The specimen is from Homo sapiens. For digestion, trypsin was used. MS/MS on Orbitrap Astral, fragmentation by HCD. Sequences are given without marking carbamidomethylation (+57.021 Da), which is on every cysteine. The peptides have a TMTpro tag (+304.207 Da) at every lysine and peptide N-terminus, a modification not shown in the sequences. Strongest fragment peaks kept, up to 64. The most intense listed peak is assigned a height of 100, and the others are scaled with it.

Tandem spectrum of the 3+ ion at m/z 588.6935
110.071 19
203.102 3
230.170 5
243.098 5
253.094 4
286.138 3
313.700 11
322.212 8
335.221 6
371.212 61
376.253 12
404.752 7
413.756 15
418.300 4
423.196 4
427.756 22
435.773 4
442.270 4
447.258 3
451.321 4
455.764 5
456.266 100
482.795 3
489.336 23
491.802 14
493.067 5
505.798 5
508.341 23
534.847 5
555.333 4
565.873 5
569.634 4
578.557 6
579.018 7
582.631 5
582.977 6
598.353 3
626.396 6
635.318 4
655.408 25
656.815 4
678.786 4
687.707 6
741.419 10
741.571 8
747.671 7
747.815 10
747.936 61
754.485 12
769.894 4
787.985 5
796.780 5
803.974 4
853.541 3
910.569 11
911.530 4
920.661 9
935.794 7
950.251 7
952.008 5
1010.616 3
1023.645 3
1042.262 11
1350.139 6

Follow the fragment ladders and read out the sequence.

At charge 3+, a precursor m/z of 588.6935 gives a neutral mass of 1763.059 Da.

y series, reading in from the C-terminus, initial value water plus a proton (19.018):
y1 451.321: +432.303 = K(+304.21)
y2 508.341: +57.020 = G
y3 655.408: +147.067 = F
y4 754.485: +99.077 = V
y5 853.541: +99.056 = V
y6 910.569: +57.028 = G
y7 1023.645: +113.076 = L/I
The gap from the last y ion to the whole peptide (MH+) is 740.42, which corresponds to a gap (residues unknown)

For the b series, read from the N-terminus and start from a proton (1.007):
b1 376.253: +375.246 = A with the terminal +304.21
b2 489.336: +113.083 = L/I
b3 626.396: +137.060 = H
b4 741.419: +115.023 = D
b6 911.530: +170.111 = maybe A + V, or G + L/I; order not shown

Matched to AIHDLGVVFGK, 1763.059 Da calc. Telling L from I takes more than these masses.

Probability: 0.99
Peak identities: y1 451.321 | y2 508.341 | y3 655.408 | y4 754.485 | y5 853.541 | y6 910.569 | y7 1023.645 | b1 376.253 | b2 489.336 | b3 626.396 | b3++ 313.700 | b4 741.419 | b4++ 371.212 | b5++ 427.756 | b6 911.530 | b6++ 456.266 | b7++ 505.798 | b8++ 555.333 | b6-H2O++ 447.258 | internal-HD 253.094 | internal-DLG 286.138 | internal-HDLG 423.196 | imm(H) 110.071